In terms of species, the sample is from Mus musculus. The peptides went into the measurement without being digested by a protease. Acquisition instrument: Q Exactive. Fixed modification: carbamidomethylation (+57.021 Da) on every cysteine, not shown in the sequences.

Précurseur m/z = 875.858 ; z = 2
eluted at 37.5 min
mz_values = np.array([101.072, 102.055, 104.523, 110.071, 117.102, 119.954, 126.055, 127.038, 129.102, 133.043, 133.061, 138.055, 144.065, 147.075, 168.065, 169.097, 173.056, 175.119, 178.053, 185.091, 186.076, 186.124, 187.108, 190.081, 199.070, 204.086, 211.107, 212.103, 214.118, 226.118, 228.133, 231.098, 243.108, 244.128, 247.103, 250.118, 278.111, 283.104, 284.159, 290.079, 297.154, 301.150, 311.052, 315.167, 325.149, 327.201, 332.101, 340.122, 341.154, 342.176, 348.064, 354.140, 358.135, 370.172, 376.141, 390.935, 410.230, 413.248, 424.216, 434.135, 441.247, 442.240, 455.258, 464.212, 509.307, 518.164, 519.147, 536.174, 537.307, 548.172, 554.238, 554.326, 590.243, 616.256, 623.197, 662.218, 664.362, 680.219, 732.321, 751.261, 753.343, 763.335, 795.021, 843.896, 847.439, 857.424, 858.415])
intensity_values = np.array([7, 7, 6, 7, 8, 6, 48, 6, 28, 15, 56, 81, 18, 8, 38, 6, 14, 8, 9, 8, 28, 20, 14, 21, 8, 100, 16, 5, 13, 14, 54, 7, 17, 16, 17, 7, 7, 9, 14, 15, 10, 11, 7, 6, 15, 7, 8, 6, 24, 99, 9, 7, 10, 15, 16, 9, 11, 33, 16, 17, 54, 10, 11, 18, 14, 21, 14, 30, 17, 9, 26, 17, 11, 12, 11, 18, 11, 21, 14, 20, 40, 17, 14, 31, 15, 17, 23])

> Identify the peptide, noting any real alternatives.
- VQNVIDCGNAGSCEGGN | 0.99

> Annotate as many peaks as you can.
imm(Q)	101.072
imm(E)	102.055
imm(C(cam))	133.043
y1	133.061
y2-NH3	173.056
y2	190.081
b2-NH3	211.107
b2	228.133
internal GNA	243.108
y3	247.103
b3-NH3	325.149
internal NVI	327.201
internal CGN	332.101
b3	342.176
y4-H2O	358.135
y4	376.141
a4	413.248
b4-NH3	424.216
internal GSCE	434.135
b4	441.247
internal QNVI	455.258
y5-H2O	518.164
y5-NH3	519.147
y5	536.174
b5-NH3	537.307
b5	554.326
y6	623.197
y7-H2O	662.218
y7	680.219
y8	751.261

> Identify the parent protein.
Cathepsin Z (Ctsz, Q9WUU7), residues 122 to 138.

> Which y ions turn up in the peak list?
y1, y2, y3, y4, y5, y6, y7 and y8.

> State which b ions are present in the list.
b2, b3, b4 and b5.